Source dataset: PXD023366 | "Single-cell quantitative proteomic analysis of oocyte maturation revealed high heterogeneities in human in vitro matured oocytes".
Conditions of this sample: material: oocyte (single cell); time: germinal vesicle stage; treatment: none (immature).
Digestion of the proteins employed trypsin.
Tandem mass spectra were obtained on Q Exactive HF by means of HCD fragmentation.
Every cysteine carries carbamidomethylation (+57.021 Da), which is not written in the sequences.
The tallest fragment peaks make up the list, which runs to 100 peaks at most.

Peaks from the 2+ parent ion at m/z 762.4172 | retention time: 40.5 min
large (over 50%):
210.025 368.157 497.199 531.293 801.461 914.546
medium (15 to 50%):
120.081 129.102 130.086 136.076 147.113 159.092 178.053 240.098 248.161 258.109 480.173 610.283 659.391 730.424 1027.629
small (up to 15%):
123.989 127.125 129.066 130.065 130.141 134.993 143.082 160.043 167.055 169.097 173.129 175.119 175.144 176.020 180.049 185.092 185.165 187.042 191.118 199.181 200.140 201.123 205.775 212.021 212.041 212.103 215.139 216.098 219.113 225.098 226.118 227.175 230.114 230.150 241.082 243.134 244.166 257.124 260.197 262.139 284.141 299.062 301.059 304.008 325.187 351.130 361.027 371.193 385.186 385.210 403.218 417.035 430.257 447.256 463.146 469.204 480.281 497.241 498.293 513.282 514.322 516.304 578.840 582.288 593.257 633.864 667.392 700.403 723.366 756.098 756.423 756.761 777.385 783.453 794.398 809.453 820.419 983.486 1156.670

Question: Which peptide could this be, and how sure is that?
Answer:
#1 [Gln->pyro-Glu]-QQQEILAAKPWTK	near certain

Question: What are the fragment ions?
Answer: y1-H2O 129.102 | y1-NH3 130.086 | internal-AA 143.082 | y1 147.113 | immonium W 159.092 | internal-IL-CO 199.181 | internal-AK 200.140 | a2 212.103 | internal-EI-CO 215.139 | internal-IL 227.175 | internal-QE-CO 230.114 | y2-H2O 230.150 | b2 240.098 | internal-EI 243.134 | y2 248.161 | internal-QQ 257.124 | internal-QE 258.109 | internal-PW 284.141 | b3-NH3 351.130 | b3 368.157 | internal-QEI 371.193 | internal-PWT 385.186 | a4 469.204 | b4-NH3 480.173 | b4 497.199 | y4-H2O 513.282 | y9^2 514.322 | y4 531.293 | y10^2 578.840 | a5 582.288 | b5-NH3 593.257 | b5 610.283 | y11-H2O^2 633.864 | y5 659.391 | b6 723.366 | y6 730.424 | b7-NH3 777.385 | y7-H2O 783.453 | b7 794.398 | y7 801.461 | y8 914.546 | y9 1027.629 | y10 1156.670

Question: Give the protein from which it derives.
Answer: COP9 signalosome complex subunit 5 (COPS5, Q92905), residues 35 to 47.

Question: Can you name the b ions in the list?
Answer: b2, b3, b4, b5, b6 and b7.

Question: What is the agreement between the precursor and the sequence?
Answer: Against the calculated m/z of 762.4145, the error is +3.6 ppm.